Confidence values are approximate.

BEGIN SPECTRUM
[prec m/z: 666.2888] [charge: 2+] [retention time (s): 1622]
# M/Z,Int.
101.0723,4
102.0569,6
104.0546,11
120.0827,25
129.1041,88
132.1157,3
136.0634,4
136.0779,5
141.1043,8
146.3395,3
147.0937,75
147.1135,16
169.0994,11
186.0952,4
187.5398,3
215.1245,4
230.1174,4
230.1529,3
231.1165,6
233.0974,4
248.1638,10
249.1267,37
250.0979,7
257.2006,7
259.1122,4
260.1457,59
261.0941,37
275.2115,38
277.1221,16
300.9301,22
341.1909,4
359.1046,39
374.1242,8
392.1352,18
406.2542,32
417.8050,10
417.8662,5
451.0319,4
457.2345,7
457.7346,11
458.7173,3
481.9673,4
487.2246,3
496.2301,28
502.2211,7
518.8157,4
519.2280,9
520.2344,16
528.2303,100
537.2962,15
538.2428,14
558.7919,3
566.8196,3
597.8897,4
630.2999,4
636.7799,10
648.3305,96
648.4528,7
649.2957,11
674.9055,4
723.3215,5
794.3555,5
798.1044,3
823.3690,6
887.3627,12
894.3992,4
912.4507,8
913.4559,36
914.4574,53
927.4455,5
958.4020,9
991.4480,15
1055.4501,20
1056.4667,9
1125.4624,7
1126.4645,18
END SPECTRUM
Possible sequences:
#1 FEPASM[Oxidation]M[Oxidation]EETK | 99%
Modifications: oxidation on M6 and oxidation on M7 | Error: +15.7 ppm | Cleavages seen: 5 of 10 | Source protein: non-specific serine/threonine protein kinase (pknB, A0AAW9JYJ3) | Taxon: Carnobacterium maltaromaticum | Observed mass: 1330.563 Da | Order not shown by the fragments: F1-E2, S5-E9
Fragment annotation: y9++ 528.2303; y1-H2O 129.1041; a2 249.1267; y9-CH4SO++ 496.2301; imm. F 120.0827; y9 1055.4501; b2 277.1221; y1 147.1135; y9-CH4SO 991.4480; y7 887.3627; imm. M 104.0546; y2 248.1638; y8 958.4020; y9-H2O++ 519.2280; imm. E 102.0569; y8-CH4SO 894.3992; b2-H2O 259.1122; y2-H2O 230.1529

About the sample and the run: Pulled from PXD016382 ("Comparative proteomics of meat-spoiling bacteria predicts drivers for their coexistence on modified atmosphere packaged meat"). Recorded for this sample: material: bacterial cells; medium: meat simulation medium; time: exponential growth phase. Protease used: trypsin. Fragmentation by HCD; spectra measured on Q Exactive HF-X.